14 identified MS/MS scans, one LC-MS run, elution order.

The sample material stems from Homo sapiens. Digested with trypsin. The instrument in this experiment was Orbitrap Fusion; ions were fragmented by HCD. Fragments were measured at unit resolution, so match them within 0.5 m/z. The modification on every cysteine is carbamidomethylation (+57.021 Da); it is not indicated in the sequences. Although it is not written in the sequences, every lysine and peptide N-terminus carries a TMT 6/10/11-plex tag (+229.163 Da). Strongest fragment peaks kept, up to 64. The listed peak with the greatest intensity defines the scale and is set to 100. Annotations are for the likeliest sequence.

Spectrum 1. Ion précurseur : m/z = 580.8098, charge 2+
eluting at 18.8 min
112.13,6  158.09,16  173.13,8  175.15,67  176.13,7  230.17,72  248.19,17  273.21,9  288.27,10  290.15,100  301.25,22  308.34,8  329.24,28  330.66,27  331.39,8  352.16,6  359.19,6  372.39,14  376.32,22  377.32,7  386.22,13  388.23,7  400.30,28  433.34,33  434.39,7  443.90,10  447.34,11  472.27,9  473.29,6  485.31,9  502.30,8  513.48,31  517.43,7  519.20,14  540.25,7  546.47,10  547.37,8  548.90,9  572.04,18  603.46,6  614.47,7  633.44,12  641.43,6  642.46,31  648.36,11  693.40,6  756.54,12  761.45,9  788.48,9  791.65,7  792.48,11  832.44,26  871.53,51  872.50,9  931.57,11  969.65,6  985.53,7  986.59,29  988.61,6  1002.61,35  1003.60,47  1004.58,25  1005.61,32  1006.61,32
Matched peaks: 175.15 = y1 | 290.15 = y2 | 519.20 = y4 | 648.36 = y5 | 761.45 = y6 | 832.44 = y7 | 329.24 = b1 | 400.30 = b2 | 513.48 = b3 | 642.46 = b4 | 756.54 = b5 | 871.53 = b6 | 986.59 = b7 | 158.09 = y1-NH3 | 273.21 = y2-NH3 | 388.23 = y3-NH3 | 502.30 = y4-NH3 | 969.65 = b7-NH3 | 301.25 = a1 | 485.31 = a3 | 614.47 = a4 | 372.39 = a2 or y6-H2O(2+) | 572.04 = precursor-H2O(2+) | 872.50 = b6 13C
Plausible peptides:
1) VALENDDR: near certain
Mods: only the fixed ones; Matched intensity: 49%; Organism: Homo sapiens; Observed mass: 1159.605 Da

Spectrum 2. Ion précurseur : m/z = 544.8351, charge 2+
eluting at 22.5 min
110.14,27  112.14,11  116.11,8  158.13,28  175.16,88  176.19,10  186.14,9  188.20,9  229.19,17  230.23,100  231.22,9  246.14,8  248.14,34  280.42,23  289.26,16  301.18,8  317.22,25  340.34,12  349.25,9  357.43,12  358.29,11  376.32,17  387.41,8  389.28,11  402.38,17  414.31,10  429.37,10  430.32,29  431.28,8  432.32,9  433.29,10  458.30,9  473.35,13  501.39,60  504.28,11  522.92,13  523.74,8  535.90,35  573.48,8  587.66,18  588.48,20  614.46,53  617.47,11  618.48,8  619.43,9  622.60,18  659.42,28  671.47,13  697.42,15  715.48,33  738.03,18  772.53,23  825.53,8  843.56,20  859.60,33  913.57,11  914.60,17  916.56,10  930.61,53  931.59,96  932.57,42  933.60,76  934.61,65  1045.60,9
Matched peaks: 175.16 = y1 | 246.14 = y2 | 588.48 = y5 | 659.42 = y6 | 772.53 = y7 | 317.22 = b1 | 430.32 = b2 | 501.39 = b3 | 614.46 = b4 | 715.48 = b5 | 843.56 = b6 | 914.60 = b7 | 158.13 = y1-NH3 | 458.30 = y4-NH3 | 697.42 = b5-H2O | 825.53 = b6-H2O | 289.26 = a1 | 402.38 = a2 | 473.35 = a3 | 229.19 = y2-NH3 or y4-H2O(2+) | 535.90 = precursor-H2O(2+) | 431.28 = b2 13C
Plausible peptides:
1) SIALTQAR: very likely
Mods: only the fixed ones; Matched intensity: 39%; Observed mass: 1087.656 Da

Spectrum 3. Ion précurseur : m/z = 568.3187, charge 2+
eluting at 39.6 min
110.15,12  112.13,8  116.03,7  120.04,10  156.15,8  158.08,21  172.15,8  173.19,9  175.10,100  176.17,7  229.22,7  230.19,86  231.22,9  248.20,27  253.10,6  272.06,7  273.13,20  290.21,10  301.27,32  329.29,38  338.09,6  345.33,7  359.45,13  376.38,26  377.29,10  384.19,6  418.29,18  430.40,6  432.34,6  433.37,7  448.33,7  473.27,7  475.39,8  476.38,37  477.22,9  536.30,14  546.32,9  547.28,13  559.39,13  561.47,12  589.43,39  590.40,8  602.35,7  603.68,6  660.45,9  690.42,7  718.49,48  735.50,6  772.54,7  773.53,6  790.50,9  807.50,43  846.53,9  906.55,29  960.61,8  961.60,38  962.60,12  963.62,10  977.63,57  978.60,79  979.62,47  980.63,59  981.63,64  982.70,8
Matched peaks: 175.10 = y1 | 290.21 = y2 | 418.29 = y3 | 547.28 = y4 | 660.45 = y5 | 807.50 = y6 | 329.29 = b1 | 476.38 = b2 | 589.43 = b3 | 718.49 = b4 | 846.53 = b5 | 961.60 = b6 | 158.08 = y1-NH3 | 273.13 = y2-NH3 | 790.50 = y6-NH3 | 301.27 = a1 | 448.33 = a2 | 561.47 = a3 | 690.42 = a4 | 559.39 = precursor-H2O(2+) | 120.04 = F immonium | 477.22 = b2 13C | 590.40 = b3 13C | 962.60 = b6 13C
Plausible peptides:
1) VFLEQDR: near certain
Mods: only the fixed ones; Matched intensity: 44%; Organism: Homo sapiens; Observed mass: 1134.623 Da

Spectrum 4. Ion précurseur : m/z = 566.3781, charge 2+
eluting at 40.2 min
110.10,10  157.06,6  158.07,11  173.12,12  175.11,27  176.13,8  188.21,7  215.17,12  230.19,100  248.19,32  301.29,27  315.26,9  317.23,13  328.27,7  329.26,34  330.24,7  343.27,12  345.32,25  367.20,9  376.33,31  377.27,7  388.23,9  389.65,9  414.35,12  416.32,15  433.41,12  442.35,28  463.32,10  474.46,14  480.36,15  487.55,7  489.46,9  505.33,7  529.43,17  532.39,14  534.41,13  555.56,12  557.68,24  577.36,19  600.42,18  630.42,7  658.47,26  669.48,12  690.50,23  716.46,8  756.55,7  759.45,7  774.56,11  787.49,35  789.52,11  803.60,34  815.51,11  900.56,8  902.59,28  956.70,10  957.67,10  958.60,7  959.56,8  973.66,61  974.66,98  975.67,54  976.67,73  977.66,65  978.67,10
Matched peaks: 376.33 = y1 | 433.41 = y2 | 532.39 = y3 | 716.46 = y5 | 815.51 = y6 | 317.23 = b1 | 416.32 = b2 | 529.43 = b3 | 600.42 = b4 | 756.55 = b6 | 388.23 = a2 | 557.68 = precursor-H2O(2+) | 377.27 = y1 13C
Plausible peptides:
1) SVLAVGK: very likely
Mods: only the fixed ones; Matched intensity: 14%; Organism: Homo sapiens; Observed mass: 1130.742 Da

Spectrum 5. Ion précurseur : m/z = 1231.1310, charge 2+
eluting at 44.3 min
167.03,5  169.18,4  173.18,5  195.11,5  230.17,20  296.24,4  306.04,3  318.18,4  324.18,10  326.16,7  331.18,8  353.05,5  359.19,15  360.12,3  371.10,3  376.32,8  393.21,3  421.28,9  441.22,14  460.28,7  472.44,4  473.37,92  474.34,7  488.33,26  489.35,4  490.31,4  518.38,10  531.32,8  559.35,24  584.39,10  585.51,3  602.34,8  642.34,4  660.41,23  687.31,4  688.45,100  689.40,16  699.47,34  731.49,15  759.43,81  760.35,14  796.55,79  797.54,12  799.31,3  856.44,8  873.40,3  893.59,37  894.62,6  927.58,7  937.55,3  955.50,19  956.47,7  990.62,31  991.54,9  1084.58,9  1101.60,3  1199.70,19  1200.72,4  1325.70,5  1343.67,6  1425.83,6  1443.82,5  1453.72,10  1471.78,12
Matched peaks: 376.32 = y1 | 473.37 = y2 | 602.34 = y3 | 699.47 = y4 | 796.55 = y5 | 893.59 = y6 | 990.62 = y7 | 359.19 = b1 | 488.33 = b2 | 559.35 = b3 | 688.45 = b4 | 759.43 = b5 | 856.44 = b6 | 955.50 = b7 | 1084.58 = b8 | 1199.70 = b9 | 1343.67 = b11 | 1471.78 = b12 | 584.39 = y3-H2O | 1101.60 = y8-NH3 | 937.55 = b7-H2O | 1325.70 = b11-H2O | 1453.72 = b12-H2O | 331.18 = a1 | 460.28 = a2 | 531.32 = a3 | 660.41 = a4 | 731.49 = a5 | 927.58 = a7 | 1443.82 = a12 | 360.12 = b1 13C | 474.34 = y2 13C | 489.35 = b2 13C | 585.51 = y3-H2O 13C | 689.40 = b4 13C | 760.35 = b5 13C | 797.54 = y5 13C | 894.62 = y6 13C | 956.47 = b7 13C | 991.54 = y7 13C | 1200.72 = b9 13C
Plausible peptides:
1) EEAEAPVEDGSQPPPPEPK: near certain
Mods: only the fixed ones; Matched intensity: 85%; Organism: Homo sapiens; Observed mass: 2460.247 Da

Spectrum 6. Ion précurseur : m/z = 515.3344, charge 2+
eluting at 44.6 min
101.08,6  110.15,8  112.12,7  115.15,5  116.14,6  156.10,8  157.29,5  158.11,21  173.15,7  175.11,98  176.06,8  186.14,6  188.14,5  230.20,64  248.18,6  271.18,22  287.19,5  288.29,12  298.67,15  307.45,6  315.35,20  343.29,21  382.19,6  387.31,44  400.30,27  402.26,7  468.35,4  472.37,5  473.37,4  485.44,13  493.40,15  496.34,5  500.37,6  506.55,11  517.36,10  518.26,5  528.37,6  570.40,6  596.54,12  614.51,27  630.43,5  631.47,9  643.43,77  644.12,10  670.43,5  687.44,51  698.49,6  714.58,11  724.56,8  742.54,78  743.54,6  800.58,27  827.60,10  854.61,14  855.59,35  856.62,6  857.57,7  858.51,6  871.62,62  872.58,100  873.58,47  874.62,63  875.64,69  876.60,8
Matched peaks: 175.11 = y1 | 288.29 = y2 | 517.36 = y4 | 630.43 = y5 | 687.44 = y6 | 343.29 = b1 | 400.30 = b2 | 614.51 = b4 | 742.54 = b5 | 855.59 = b6 | 158.11 = y1-NH3 | 271.18 = y2-NH3 | 500.37 = y4-NH3 | 670.43 = y6-NH3 | 724.56 = b5-H2O | 315.35 = a1 | 485.44 = a3 | 827.60 = a6 | 506.55 = precursor-H2O(2+) | 743.54 = b5 13C | 856.62 = b6 13C
Plausible peptides:
1) LGITQLR: very likely
Mods: only the fixed ones; Matched intensity: 38%; Organism: Homo sapiens; Observed mass: 1028.654 Da

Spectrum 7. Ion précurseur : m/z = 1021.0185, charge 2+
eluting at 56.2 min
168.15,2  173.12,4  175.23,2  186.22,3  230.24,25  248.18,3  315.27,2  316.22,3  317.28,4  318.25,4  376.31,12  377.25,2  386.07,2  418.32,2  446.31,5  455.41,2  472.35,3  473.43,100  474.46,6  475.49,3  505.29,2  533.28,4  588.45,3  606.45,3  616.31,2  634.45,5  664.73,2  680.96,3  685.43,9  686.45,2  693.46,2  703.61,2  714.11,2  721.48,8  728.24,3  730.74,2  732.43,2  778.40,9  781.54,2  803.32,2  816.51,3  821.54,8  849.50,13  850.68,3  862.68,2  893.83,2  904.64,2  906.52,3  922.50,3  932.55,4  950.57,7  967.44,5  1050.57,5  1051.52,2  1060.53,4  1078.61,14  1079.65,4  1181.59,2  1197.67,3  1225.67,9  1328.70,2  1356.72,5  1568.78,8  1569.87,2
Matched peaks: 376.31 = y1 | 473.43 = y2 | 588.45 = y3 | 685.43 = y4 | 816.51 = y5 | 317.28 = b1 | 446.31 = b2 | 533.28 = b3 | 634.45 = b4 | 721.48 = b5 | 778.40 = b6 | 849.50 = b7 | 950.57 = b8 | 1078.61 = b9 | 1225.67 = b10 | 1356.72 = b11 | 1568.78 = b13 | 455.41 = y2-H2O | 616.31 = b4-H2O | 932.55 = b8-H2O | 1060.53 = b9-H2O | 418.32 = a2 | 505.29 = a3 | 606.45 = a4 | 693.46 = a5 | 821.54 = a7 | 922.50 = a8 | 1050.57 = a9 | 1197.67 = a10 | 377.25 = y1 13C | 474.46 = y2 13C | 686.45 = y4 13C | 850.68 = b7 13C | 1079.65 = b9 13C | 1569.87 = b13 13C
Plausible peptides:
1) SESTSGATQFMPDPK: near certain
Mods: only the fixed ones; Matched intensity: 75%; Organism: Homo sapiens; Observed mass: 2040.022 Da

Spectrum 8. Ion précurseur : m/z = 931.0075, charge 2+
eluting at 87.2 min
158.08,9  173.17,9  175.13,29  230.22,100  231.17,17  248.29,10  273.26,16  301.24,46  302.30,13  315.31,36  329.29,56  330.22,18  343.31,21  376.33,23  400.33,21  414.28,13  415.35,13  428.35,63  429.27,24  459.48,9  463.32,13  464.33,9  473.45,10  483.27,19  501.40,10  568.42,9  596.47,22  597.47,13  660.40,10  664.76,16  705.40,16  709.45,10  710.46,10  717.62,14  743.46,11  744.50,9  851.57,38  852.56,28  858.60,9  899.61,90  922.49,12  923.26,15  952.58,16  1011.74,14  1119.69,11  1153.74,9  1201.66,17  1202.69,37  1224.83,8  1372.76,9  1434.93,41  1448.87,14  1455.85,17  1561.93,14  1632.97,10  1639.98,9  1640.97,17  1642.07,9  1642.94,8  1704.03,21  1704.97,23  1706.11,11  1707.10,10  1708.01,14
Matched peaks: 175.13 = y1 | 459.48 = y7(2+) | 301.24 = b1 | 414.28 = b2 | 501.40 = b3 | 743.46 = b5 | 158.08 = y1-NH3 | 483.27 = b3-H2O | 596.47 = b4-H2O | 273.26 = a1 | 473.45 = a3
Plausible peptides:
1) ALSIENSQLMEQLR: very likely
Mods: only the fixed ones; Matched intensity: 15%; Organism: Homo sapiens; Observed mass: 1860.000 Da

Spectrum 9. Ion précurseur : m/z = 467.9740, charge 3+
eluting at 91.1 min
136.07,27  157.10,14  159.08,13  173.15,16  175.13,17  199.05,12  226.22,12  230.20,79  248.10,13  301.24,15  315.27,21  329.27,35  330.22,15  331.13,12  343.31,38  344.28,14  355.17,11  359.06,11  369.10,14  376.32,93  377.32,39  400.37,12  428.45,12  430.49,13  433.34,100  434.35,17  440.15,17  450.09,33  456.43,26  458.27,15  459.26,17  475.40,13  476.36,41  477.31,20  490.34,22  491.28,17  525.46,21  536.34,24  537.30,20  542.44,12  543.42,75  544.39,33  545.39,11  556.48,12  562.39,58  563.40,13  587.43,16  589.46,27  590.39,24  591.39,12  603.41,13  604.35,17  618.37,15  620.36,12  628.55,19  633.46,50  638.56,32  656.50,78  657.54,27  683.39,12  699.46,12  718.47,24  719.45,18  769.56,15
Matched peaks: 376.32 = y1 | 433.34 = y2 | 562.39 = y3 | 633.46 = y4 | 430.49 = y6(2+) | 343.31 = b1 | 456.43 = b2 | 543.42 = b3 | 656.50 = b4 | 769.56 = b5 | 476.36 = b7-H2O(2+) | 315.27 = a1 | 434.35 = y2 13C | 544.39 = b3 13C | 563.40 = y3 13C | 657.54 = b4 13C
Plausible peptides:
1) IISIIAEGK: near certain
Mods: only the fixed ones; Matched intensity: 44%; Organism: Homo sapiens; Observed mass: 1400.900 Da

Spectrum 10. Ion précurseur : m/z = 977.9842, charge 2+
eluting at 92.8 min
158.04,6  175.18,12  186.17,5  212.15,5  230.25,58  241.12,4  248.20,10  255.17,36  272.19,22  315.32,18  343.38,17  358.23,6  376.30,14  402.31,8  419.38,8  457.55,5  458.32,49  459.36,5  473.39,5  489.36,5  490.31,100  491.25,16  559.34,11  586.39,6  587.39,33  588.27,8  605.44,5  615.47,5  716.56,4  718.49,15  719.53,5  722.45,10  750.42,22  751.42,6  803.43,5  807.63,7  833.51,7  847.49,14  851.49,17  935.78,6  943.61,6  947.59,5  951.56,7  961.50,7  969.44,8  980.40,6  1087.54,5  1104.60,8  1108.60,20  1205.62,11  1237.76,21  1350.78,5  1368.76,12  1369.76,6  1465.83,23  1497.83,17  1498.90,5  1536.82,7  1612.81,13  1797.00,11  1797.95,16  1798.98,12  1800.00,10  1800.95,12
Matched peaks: 175.18 = y1 | 272.19 = y2 | 419.38 = y3 | 490.31 = y4 | 605.44 = y5 | 718.49 = y6 | 847.49 = y7 | 1104.60 = y9 | 1205.62 = y10 | 1368.76 = y11 | 1497.83 = y12 | 1612.81 = y13 | 343.38 = b1 | 458.32 = b2 | 587.39 = b3 | 750.42 = b4 | 851.49 = b5 | 1108.60 = b7 | 1237.76 = b8 | 1465.83 = b10 | 1536.82 = b11 | 255.17 = y2-NH3 | 402.31 = y3-NH3 | 473.39 = y4-NH3 | 1087.54 = y9-NH3 | 833.51 = b5-H2O | 961.50 = b6-H2O | 315.32 = a1 | 559.34 = a3 | 722.45 = a4 | 951.56 = a6 | 459.36 = b2 13C | 491.25 = y4 13C | 588.27 = b3 13C | 719.53 = y6 13C | 751.42 = b4 13C | 1369.76 = y11 13C | 1498.90 = y12 13C
Plausible peptides:
1) LDEYTQEEIDAFPR: near certain
Mods: only the fixed ones; Matched intensity: 72%; Organism: Homo sapiens; Observed mass: 1953.954 Da

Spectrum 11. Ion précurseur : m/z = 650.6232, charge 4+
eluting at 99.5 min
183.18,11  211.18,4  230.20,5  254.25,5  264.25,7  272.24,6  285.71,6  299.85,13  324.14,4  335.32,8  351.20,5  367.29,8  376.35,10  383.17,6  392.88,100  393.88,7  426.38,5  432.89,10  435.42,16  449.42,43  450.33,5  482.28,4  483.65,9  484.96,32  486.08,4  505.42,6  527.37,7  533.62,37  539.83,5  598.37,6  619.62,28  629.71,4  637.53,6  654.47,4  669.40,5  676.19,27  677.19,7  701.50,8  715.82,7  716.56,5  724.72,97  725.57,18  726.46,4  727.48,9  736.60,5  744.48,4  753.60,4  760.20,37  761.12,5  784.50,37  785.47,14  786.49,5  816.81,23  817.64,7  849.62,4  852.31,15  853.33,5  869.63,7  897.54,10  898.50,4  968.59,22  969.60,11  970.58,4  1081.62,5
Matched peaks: 272.24 = y2 | 654.47 = y5 | 753.60 = y6 | 533.62 = y9(2+) | 619.62 = y11(2+) | 676.19 = y12(2+) | 724.72 = y13(2+) | 483.65 = y13(3+) | 760.20 = y14(2+) | 816.81 = y15(2+) | 852.31 = y16(2+) | 367.29 = b1 | 527.37 = b2 | 264.25 = b2(2+) | 598.37 = b3 | 299.85 = b3(2+) | 669.40 = b4 | 335.32 = b4(2+) | 784.50 = b5 | 392.88 = b5(2+) | 897.54 = b6 | 449.42 = b6(2+) | 968.59 = b7 | 484.96 = b7(2+) | 1081.62 = b8 | 254.25 = y2-H2O | 637.53 = y5-NH3 | 736.60 = y6-NH3 | 849.62 = y7-NH3 | 701.50 = b12-H2O(2+) | 785.47 = b5 13C | 898.50 = b6 13C | 969.60 = b7 13C
Plausible peptides:
1) HCAADLALAPLGDAQLVLLRPR: near certain
Mods: only the fixed ones; Matched intensity: 76%; Organism: Homo sapiens; Observed mass: 2598.464 Da

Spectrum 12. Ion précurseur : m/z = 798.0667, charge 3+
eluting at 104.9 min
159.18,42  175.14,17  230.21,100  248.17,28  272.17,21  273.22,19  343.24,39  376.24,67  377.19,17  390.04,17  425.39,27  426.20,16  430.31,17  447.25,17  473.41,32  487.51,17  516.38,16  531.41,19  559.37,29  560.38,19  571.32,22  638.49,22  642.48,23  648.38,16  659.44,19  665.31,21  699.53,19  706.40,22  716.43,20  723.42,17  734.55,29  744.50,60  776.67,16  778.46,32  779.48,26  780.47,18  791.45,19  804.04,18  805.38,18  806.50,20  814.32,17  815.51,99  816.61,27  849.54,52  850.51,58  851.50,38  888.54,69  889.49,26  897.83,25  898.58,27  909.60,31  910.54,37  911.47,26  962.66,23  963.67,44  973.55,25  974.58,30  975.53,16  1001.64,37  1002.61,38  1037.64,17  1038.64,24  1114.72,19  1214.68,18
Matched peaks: 175.14 = y1 | 272.17 = y2 | 343.24 = y3 | 571.32 = y5 | 734.55 = y6 | 791.45 = y7 | 888.54 = y8 | 1002.61 = y9 | 516.38 = b3 | 744.50 = b5 | 815.51 = b6 | 1001.64 = b7 | 1114.72 = b8 | 1037.64 = y18-H2O(2+) | 159.18 = W immonium | 816.61 = b6 13C | 889.49 = y8 13C
Plausible peptides:
1) ASQLDAWLEM[Oxidation]NPGYEVAPR: near certain
Mods: oxidation on M10; Matched intensity: 32%; Organism: Homo sapiens; Observed mass: 2391.178 Da

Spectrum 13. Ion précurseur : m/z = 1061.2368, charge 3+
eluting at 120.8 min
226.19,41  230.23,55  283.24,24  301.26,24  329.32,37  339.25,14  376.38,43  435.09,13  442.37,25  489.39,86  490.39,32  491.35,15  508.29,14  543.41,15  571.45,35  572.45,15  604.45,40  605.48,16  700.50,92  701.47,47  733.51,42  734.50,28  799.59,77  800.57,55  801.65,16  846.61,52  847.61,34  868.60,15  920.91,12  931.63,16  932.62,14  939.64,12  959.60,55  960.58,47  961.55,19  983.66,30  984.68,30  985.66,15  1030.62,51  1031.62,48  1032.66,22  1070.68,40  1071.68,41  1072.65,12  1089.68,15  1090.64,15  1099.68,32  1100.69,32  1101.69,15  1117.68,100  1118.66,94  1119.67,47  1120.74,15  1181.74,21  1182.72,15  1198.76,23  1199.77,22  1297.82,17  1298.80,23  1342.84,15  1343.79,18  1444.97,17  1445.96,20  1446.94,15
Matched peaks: 376.38 = y1 | 489.39 = y2 | 604.45 = y3 | 733.51 = y4 | 846.61 = y5 | 983.66 = y6 | 1070.68 = y7 | 1198.76 = y8 | 1297.82 = y9 | 1444.97 = y10 | 920.91 = y15(2+) | 984.68 = y16(2+) | 329.32 = b1 | 442.37 = b2 | 571.45 = b3 | 700.50 = b4 | 799.59 = b5 | 959.60 = b6 | 1030.62 = b7 | 1117.68 = b8 | 1342.84 = b10 | 1181.74 = y8-NH3 | 1099.68 = b8-H2O | 301.26 = a1 | 543.41 = a3 | 931.63 = a6 | 1089.68 = a8 | 490.39 = y2 13C | 572.45 = b3 13C | 605.48 = y3 13C | 701.47 = b4 13C | 847.61 = y5 13C | 1182.72 = y8-NH3 13C | 1199.77 = y8 13C
Plausible peptides:
1) VLEEVCASPQGPGALFVQSHLEDLK: near certain
Mods: only the fixed ones; Matched intensity: 60%; Organism: Homo sapiens; Observed mass: 3180.689 Da

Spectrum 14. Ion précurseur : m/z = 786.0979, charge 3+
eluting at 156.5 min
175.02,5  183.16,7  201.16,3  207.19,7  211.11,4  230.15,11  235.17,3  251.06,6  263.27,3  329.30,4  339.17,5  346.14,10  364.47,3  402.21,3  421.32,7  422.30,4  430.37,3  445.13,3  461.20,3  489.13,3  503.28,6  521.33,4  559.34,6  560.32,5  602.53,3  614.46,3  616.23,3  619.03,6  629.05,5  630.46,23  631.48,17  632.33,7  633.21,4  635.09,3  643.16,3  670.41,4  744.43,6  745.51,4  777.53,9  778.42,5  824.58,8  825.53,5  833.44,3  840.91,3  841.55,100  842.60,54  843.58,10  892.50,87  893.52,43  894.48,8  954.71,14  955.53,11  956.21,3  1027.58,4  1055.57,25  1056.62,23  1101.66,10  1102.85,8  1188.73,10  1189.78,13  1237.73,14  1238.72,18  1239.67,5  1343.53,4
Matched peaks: 402.21 = y3 | 503.28 = y4 | 744.43 = y6 | 841.55 = y7 | 421.32 = y7(2+) | 954.71 = y8 | 1101.66 = y9 | 1188.73 = y10 | 329.30 = b1 | 430.37 = b2 | 559.34 = b3 | 630.46 = b4 | 777.53 = b5 | 892.50 = b6 | 1055.57 = b7 | 614.46 = y5-NH3 | 824.58 = y7-NH3 | 1237.73 = b9-H2O | 778.42 = b5 13C | 825.53 = y7-NH3 13C | 842.60 = y7 13C | 893.52 = b6 13C | 1102.85 = y9 13C
Plausible peptides:
1) VTEAFDYLSFLPLQTVQR: near certain
Mods: only the fixed ones; Matched intensity: 64%; Organism: Homo sapiens; Observed mass: 2355.272 Da